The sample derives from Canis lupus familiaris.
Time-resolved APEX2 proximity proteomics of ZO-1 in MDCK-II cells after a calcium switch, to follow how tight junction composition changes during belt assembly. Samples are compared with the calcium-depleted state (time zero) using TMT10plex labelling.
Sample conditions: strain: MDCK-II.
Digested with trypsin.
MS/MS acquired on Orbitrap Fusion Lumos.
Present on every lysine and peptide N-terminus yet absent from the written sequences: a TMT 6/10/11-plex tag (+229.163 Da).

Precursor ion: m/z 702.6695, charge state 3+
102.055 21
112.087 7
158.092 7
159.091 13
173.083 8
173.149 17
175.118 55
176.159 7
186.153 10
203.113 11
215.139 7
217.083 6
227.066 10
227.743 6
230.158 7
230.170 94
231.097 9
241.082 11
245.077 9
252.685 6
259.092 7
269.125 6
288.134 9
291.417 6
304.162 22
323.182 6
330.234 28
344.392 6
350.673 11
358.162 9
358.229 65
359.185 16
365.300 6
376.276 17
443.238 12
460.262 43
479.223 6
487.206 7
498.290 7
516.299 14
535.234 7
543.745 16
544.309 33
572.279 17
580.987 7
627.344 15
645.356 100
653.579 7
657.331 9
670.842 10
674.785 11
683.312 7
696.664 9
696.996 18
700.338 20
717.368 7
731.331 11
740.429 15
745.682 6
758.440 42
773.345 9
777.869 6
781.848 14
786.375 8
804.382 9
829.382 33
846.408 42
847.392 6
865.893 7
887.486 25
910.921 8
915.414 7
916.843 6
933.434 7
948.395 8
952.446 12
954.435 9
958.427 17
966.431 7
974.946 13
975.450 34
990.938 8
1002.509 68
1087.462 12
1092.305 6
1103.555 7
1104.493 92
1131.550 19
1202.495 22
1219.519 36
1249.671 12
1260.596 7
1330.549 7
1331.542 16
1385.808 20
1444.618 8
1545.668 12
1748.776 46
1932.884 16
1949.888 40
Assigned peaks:
175.118 y(1) +R
304.162 y(2) +E
460.262 y(3) +R
717.368 y(5) +QE
359.185 y(5)++
846.408 y(6) +E
975.450 y(7) +E
1104.493 y(8) +E
1219.519 y(9) +D
674.785 y(10)++ +E
731.331 y(11)++ +L
781.848 y(12)++ +T
1748.776 y(13) +W
358.229 b(1) +Q
544.309 b(2) +W
645.356 b(3) +T
758.440 b(4) +L
887.486 b(5) +E
1002.509 b(6) +D
1131.550 b(7) +E
1260.596 b(8) +E
158.092 y(1)-NH3
443.238 y(3)-NH3
572.279 y(4)-NH3
700.338 y(5)-NH3
350.673 y(5)-NH3++
829.382 y(6)-NH3
958.427 y(7)-NH3
479.223 y(7)-H2O++
1087.462 y(8)-NH3
543.745 y(8)-H2O++
1202.495 y(9)-NH3
1330.549 y(10)-H2O
1331.542 y(10)-NH3
1444.618 y(11)-NH3
1545.668 y(12)-NH3
773.345 y(12)-NH3++
865.893 y(13)-H2O++
627.344 b(3)-H2O
740.429 b(4)-H2O
330.234 a(1)
1103.555 a(7)
696.664 p-H2O+++
696.996 p-NH3+++
215.139 internal-TL
217.083 internal-ED-CO
227.066 internal-ED-H2O
231.097 internal-EE-CO
241.082 internal-EE-H2O
245.077 internal-ED
259.092 internal-EE
288.134 internal-WT
358.162 internal-LED
487.206 internal-LEDE
102.055 E immonium
112.087 R-NH3 immonium
159.091 W immonium
230.170 tag ion
Best match: QWTLEDEEEQERER - 99%
PTMs: only the fixed ones; Precursor error: +0.1 ppm; Bonds covered: 12 of 13; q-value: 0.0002; Order taken from the database: Q10-E11